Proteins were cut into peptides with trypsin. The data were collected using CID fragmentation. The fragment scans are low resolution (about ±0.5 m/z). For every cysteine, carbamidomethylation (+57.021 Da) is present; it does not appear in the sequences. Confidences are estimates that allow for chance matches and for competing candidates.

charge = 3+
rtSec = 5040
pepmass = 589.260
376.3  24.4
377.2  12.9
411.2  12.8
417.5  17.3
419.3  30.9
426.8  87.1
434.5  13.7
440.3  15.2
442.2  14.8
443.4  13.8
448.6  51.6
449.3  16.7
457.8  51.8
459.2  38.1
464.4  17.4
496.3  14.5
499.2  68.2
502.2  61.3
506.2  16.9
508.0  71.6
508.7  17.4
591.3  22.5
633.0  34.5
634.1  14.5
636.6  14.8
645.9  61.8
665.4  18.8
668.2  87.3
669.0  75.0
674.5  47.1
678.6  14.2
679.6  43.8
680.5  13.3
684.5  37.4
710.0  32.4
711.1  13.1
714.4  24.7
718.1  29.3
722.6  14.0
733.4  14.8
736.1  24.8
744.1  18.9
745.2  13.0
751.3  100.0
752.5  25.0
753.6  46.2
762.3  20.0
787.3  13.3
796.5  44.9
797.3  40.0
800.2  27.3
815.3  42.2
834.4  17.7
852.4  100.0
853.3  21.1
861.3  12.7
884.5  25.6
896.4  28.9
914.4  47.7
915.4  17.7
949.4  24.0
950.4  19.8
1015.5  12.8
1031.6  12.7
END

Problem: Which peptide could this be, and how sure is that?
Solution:
1. NEHFDATVTCDGPFR, 0.99

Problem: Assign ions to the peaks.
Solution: y6 751.3, y7 852.4, y7++ 426.8, b11++ 645.9, b8++ 457.8, b8 914.4, b12++ 674.5, b14++ 796.5, b7 815.3, y3 419.3, b8-H2O 896.4, y6 isotope 752.5, y6++ 376.3, y5 591.3, y7 isotope 853.3, b8 isotope 915.4, b9 1015.5

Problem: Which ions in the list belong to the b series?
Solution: b7, b8, b9, b11, b12 and b14.